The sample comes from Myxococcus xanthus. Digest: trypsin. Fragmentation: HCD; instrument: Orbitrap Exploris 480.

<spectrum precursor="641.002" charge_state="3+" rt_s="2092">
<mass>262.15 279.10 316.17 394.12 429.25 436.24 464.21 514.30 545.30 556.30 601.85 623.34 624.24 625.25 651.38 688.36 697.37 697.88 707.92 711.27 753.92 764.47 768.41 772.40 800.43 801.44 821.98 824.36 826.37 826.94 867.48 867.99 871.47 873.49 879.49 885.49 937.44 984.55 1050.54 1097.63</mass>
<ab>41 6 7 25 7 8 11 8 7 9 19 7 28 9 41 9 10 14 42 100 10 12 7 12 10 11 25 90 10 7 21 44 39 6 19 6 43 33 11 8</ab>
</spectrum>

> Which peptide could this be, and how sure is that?
LVAGQSPFAIILSC(+57.02)SDSR - confident, 99%

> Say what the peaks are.
m/z 262.15: y2 +SR
m/z 464.21: y4 +SD
m/z 624.24: y5 +C(+57.02)
m/z 711.27: y6 +S
m/z 824.36: y7 +L
m/z 937.44: y8 +I
m/z 556.30: b6
m/z 800.43: b8 +PF
m/z 871.47: b9 +A
m/z 984.55: b10 +I
m/z 1097.63: b11 +I
m/z 316.17: int(PFA)
m/z 429.25: int(PFAI)

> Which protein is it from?
Carbonic anhydrase (BHS09_03105, A0AAE6KQD2), residues 44 to 61 (shared; other genes: 1).

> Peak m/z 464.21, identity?
The annotation at m/z 464.21 is y4, which stands for the last 4 residues (SDSR), charge 1+.

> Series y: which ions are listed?
y2, y4, y5, y6, y7 and y8.